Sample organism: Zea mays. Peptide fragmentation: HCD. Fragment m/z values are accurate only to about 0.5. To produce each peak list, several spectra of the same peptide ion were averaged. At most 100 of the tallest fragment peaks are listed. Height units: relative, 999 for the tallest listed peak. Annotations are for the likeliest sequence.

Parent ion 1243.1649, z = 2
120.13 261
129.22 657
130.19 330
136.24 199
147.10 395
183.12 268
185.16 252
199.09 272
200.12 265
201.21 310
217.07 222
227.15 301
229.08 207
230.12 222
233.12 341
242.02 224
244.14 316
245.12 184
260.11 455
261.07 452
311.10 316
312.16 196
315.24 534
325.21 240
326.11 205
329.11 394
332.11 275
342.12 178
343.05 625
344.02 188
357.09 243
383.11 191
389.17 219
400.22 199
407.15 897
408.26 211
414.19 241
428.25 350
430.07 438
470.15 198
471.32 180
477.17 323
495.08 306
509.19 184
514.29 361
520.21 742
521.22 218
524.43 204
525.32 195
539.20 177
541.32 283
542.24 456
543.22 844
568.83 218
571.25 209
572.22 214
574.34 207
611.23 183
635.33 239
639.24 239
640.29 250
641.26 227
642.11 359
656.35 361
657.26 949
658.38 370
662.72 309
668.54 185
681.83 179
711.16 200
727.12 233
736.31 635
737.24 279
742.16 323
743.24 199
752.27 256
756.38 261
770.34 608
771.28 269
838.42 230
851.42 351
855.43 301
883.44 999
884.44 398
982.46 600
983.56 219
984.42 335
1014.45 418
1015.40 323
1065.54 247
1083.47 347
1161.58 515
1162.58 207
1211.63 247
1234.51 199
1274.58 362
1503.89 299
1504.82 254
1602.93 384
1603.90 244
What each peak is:
mz,ion
147.10,y1 +K
260.11,y2 +L
407.15,y3 +F
520.21,y4 +I
635.33,y5 +D
736.31,y6 +T
851.42,y7 +D
1014.45,y8 +Y
1161.58,y9 +F
1274.58,y10 +L
1602.93,y13 +VTQ
343.05,b3 +KVD
414.19,b4 +A
542.24,b6 +GA
657.26,b7 +D
770.34,b8 +L
883.44,b9 +I
982.46,b10 +V
1083.47,b11 +T
1211.63,b12 +Q
389.17,y3-H2O
325.21,b3-H2O
639.24,b7-H2O
640.29,b7-NH3
1065.54,b11-H2O
315.24,a3
855.43,a9
752.27,b8-H2O or y12 2+
120.13,imm(F)
408.26,y3 iso1
521.22,y4 iso1
658.38,b7 iso1
737.24,y6 iso1
771.28,b8 iso1
884.44,b9 iso1
983.56,b10 iso1
1015.40,y8 iso1
1162.58,y9 iso1
1603.90,y13 iso1
Putative IDs:
1. KVDAGADLIVTQLFYDTDIFLK - 99%
Formula: C116H181N25O35
Backbone bonds with an ion: 18 of 21
Residues the ladder does not order: K1-D3, G5-A6